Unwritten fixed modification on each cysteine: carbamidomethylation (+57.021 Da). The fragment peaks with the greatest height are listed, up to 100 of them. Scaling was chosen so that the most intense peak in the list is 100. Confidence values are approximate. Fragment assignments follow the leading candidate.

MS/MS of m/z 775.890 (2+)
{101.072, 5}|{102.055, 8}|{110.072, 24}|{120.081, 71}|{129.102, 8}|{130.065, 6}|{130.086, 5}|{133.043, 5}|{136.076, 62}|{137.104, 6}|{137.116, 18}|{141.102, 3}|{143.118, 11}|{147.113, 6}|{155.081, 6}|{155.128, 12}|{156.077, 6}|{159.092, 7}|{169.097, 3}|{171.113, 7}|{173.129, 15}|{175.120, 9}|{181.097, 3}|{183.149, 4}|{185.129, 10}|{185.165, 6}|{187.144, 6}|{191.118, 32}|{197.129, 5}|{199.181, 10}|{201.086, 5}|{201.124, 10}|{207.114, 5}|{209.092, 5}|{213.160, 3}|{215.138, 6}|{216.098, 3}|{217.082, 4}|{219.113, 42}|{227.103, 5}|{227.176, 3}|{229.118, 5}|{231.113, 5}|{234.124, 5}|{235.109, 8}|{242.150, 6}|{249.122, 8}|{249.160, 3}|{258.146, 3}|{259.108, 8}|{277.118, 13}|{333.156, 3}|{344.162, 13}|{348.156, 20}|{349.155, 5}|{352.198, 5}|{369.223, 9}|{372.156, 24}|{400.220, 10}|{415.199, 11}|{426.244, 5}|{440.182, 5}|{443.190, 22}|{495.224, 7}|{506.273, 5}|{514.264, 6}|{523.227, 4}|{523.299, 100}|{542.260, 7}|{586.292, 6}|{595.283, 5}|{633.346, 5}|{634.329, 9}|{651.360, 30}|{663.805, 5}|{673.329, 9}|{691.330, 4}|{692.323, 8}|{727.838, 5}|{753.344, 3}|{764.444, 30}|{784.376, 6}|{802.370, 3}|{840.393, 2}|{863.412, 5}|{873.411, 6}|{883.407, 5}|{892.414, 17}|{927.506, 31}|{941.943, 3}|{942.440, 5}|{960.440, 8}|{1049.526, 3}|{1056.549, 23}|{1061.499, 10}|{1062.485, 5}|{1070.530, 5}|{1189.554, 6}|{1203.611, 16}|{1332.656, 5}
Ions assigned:
175.12 y1 +R
369.22 y3 +PP
426.24 y4 +G
523.30 y5 +P
651.36 y6 +Q
764.44 y7 +L
927.51 y8 +Y
1056.55 y9 +Q[Deamidated]
1203.61 y10 +F
1332.66 y11 +E
219.11 b2 +FA
348.16 b3 +E
495.22 b4 +F
352.20 y3-NH3
506.27 y5-NH3
634.33 y6-NH3
191.12 a2
155.08 PG internal
201.09 AE internal
242.15 LQ internal
249.12 EF-CO internal
259.11 EF-H2O internal
277.12 EF internal
440.18 FQ[Deamidated]Y internal
101.07 imm(Q)
102.06 imm(E)
120.08 imm(F)
136.08 imm(Y)
Suggested sequence: FAEFQ[Deamidated]YLQPGPPR, near certain
PTMs: deamidation on Q5
Elemental formula: C74H103N17O20
Calculated monoisotopic mass: 1549.7565 Da
From protein: Cell cycle and apoptosis regulator protein 2 (CCAR2, Q8N163)
Taxon: Homo sapiens
Measured neutral mass: 1549.765 Da
Order taken from the database: F1-A2

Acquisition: The sample material stems from Homo sapiens. The sample: material: formalin-fixed paraffin-embedded tumor tissue; clinical group: diffuse large B-cell lymphoma; mixed: patient tumor and super-SILAC cell line standard; extract: tryptic peptides, strong anion exchange fractionation. Protein cleavage by trypsin. Acquired with HCD fragmentation.